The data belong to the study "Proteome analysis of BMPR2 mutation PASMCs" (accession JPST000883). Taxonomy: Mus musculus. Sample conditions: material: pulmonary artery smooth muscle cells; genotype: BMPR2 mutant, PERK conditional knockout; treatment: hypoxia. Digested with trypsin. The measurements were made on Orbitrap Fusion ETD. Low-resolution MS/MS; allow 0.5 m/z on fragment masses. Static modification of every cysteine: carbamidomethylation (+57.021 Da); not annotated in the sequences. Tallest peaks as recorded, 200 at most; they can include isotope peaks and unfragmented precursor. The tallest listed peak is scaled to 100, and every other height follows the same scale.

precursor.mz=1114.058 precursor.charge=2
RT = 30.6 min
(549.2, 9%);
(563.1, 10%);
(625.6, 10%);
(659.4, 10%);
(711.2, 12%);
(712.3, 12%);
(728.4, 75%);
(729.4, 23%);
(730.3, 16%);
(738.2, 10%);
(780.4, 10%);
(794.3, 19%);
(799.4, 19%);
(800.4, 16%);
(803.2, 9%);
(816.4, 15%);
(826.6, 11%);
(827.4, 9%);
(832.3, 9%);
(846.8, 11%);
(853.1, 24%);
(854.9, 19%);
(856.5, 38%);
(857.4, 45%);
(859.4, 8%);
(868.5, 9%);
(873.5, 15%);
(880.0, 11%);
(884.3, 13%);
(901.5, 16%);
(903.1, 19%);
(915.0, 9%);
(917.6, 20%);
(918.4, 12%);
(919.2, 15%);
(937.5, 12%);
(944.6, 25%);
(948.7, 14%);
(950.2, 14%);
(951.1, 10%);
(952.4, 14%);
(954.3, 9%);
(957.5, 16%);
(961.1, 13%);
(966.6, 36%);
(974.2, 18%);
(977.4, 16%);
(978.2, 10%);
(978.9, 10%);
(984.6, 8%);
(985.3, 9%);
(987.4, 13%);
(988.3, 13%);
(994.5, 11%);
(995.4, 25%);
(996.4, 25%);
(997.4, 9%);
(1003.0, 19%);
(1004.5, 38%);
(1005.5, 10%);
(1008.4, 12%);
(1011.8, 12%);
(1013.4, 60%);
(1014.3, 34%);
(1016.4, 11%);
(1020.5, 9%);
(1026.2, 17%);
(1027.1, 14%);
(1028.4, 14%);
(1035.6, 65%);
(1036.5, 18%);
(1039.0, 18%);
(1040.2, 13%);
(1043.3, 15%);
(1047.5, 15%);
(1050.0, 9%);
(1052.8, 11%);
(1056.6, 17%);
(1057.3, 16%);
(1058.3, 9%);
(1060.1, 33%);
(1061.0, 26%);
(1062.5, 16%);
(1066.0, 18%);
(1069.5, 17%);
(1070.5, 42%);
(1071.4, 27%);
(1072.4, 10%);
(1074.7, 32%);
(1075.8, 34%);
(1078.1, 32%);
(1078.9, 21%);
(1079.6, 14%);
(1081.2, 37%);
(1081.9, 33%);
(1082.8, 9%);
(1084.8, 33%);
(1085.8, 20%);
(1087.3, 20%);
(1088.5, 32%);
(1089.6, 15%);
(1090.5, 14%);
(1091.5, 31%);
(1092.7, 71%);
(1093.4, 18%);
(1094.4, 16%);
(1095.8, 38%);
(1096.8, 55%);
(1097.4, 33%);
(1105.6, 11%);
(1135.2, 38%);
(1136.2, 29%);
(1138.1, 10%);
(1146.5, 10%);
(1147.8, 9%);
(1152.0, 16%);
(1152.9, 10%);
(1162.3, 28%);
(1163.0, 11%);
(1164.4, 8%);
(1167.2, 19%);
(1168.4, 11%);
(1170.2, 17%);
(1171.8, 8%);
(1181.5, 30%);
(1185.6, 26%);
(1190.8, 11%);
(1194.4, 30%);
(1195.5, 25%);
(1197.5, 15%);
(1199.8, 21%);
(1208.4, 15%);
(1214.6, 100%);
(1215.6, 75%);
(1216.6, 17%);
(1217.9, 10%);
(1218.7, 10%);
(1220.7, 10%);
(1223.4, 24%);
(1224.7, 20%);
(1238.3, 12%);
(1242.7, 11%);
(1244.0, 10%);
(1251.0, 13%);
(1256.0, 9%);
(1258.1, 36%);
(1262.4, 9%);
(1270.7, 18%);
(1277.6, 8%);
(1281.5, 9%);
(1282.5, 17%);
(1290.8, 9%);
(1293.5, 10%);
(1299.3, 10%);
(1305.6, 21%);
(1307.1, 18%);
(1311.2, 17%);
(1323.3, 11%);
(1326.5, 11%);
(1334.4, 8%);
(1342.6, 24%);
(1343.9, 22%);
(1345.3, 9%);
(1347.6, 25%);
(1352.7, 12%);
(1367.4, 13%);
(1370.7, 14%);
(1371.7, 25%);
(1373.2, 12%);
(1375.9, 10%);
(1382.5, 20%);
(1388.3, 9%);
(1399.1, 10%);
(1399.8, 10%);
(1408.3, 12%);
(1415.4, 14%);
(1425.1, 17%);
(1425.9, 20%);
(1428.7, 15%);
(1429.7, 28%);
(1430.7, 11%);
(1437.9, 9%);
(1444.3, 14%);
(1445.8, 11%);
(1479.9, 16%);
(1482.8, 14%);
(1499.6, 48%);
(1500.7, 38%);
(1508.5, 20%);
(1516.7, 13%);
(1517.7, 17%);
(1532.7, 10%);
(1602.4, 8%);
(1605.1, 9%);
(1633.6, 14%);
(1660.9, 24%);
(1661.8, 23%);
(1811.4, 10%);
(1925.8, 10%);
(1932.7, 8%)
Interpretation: SAHGTLGSSSQPLFEPQAEKR
How sure: 0.90
PTMs: none | Backbone bonds with an ion: 9 of 20 | Source protein: Solute carrier organic anion transporter family member 4A1 (Slco4a1, Q8K078) | Residues: 45-65 | Taxon: Mus musculus
Annotated peaks: y6 728.4; y7 857.4; y8 1004.5; y10 1214.6; y11 1342.6; y12 1429.7; y13 1516.7; y18^2 966.6; y20^2 1070.5; b8 711.2; b11 1013.4; b14 1370.7; b15 1499.6; y8-NH3 987.4; b9-H2O 780.4; b11-H2O 995.4; b11-NH3 996.4; b12-NH3 1093.4; y6 13C 729.4; b11-NH3 13C 997.4; y8 13C 1005.5; b11 13C 1014.3; y10 13C 1215.6; y12 13C 1430.7; b15 13C 1500.7